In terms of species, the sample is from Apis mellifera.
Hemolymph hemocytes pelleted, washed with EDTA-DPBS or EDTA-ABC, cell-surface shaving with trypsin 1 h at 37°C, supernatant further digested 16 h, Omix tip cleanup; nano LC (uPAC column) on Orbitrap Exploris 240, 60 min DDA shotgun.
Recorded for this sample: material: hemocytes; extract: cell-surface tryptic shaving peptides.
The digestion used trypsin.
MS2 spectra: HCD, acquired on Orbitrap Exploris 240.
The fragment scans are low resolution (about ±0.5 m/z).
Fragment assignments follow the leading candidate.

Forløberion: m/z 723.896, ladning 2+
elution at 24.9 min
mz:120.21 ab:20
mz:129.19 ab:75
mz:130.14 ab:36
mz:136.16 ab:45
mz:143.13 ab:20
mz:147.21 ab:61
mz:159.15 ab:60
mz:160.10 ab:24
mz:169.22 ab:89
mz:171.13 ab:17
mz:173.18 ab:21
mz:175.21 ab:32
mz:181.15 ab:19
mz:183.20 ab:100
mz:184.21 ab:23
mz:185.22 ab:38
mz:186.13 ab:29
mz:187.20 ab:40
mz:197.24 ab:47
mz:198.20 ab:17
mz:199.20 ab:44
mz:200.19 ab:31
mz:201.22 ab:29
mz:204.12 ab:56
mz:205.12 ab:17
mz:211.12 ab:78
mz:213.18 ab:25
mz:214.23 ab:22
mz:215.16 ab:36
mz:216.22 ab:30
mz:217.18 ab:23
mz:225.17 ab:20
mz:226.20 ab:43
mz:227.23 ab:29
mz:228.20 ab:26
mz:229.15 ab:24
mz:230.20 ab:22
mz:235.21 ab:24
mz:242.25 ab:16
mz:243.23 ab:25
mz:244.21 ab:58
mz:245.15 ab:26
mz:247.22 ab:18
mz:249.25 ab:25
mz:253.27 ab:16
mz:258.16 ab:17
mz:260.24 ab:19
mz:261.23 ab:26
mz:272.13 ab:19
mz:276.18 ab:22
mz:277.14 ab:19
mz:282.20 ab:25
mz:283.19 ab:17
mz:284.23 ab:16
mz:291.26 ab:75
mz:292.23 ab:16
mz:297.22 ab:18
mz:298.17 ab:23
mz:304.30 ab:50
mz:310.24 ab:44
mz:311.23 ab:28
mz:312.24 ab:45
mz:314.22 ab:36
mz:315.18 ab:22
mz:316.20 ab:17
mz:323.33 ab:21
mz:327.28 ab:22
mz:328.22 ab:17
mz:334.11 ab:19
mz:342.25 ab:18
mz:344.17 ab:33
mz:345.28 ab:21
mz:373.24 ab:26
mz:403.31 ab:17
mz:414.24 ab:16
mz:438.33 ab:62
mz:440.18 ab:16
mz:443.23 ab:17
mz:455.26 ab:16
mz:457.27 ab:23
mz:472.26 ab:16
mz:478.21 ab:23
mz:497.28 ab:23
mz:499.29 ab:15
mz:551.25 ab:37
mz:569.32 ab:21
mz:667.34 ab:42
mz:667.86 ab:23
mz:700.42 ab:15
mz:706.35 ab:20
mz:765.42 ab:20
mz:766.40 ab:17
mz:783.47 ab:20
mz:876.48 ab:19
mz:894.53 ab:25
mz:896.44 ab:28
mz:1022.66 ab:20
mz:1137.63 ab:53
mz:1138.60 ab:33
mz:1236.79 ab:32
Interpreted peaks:
ion	m/z
y1	147.21
y2	204.12
y3	291.26
y4	438.33
y5	551.25
y7	765.42
y8	894.53
y9	1022.66
y10	1137.63
y10++	569.32
y11	1236.79
y12++	667.34
b2	211.12
b3	310.24
b8	896.44
y1-H2O	129.19
y8-H2O	876.48
a2	183.20
a3	282.20
imm. F	120.21
y10 isotope	1138.60
Best candidate: IPVDKEDVIFSGK 0.99
Intensity explained: 31% | Bond coverage: 11 of 12 | Source protein: Transmembrane protein 214-A (726030, A0A7M7LMR3) | Position in protein: 143-155 | Species: Apis mellifera